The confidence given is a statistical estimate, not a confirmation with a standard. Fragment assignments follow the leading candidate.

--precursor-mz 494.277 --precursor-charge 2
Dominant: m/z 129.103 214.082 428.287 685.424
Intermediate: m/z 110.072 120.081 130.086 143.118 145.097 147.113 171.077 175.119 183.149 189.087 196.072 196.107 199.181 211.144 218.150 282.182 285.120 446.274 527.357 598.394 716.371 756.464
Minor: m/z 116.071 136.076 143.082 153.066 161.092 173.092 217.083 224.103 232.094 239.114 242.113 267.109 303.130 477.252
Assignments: y1 +K at 147.113, y2 +A at 218.150, y4 +PL at 428.287, y5 +V at 527.357, y6 +A at 598.394, y7 +S at 685.424, y8 +A at 756.464, b2 +(+43.01)-ST at 232.094, b3 +A at 303.130, y1-H2O at 129.103, y1-NH3 at 130.086, b2-H2O at 214.082, b3-H2O at 285.120, int TA-CO at 145.097, int TA at 173.092, int PL-CO at 183.149, int PL at 211.144, int PLA at 282.182
Possible sequences:
1. (+43.01)-STASAVPLAK | very strong
Modifications: carbamylation on the N-terminus; Molecular formula: C42H74N12O15; Calculated monoisotopic mass: 986.5397 Da; Explained intensity: 63%; Backbone bonds with an ion: 7 of 9; Neutral mass: 986.539 Da

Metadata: Sample source (organism): Homo sapiens. The sample: material: liver tissue; method: LC-MS/MS, Q Exactive HF. Frag. method: HCD.